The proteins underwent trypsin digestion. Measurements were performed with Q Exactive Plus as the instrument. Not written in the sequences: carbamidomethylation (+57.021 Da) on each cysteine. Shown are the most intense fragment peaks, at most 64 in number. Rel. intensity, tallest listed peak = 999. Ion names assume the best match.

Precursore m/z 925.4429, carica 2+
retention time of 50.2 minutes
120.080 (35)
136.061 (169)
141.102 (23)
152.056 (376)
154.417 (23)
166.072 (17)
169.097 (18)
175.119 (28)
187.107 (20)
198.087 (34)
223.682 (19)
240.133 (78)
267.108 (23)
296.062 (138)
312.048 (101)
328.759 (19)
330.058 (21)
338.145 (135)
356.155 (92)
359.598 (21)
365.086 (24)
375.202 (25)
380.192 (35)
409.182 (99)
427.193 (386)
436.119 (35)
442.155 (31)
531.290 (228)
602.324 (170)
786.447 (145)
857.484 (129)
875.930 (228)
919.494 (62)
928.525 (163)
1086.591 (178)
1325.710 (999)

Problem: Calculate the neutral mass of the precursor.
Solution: 1848.871 Da = 2 × (m/z − 1.00728).

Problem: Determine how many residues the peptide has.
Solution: 21 residues in total.

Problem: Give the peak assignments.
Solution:
ion	m/z
y15	1325.710
b6-H3PO4	427.193
y5	531.290
y12	1086.591
y6	602.324
y10	928.525
y8	786.447
b3	296.062
y9	857.484
b5-H3PO4	356.155
int. AAP	240.133
b5-H2O	436.119
b3-H3PO4	198.087
y1	175.119
b4-H2O	365.086
int. AP-CO	141.102
int. AP	169.097

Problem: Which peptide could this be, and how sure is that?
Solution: S(ph)GASAAPAASAAAALAPSATR
Probability: 0.95
Other possibilities: SGAS(ph)AAPAASAAAALAPSATR - 0.05
The site of the modification is ambiguous.

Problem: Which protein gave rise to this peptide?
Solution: Centromere protein V (CENPV, Q7Z7K6), residues 21 to 41.

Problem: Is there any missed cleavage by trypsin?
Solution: There are none.

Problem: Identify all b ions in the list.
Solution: b3.

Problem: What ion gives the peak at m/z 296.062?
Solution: m/z 296.062: b3, the first 3 residues (SGA), charge 1+.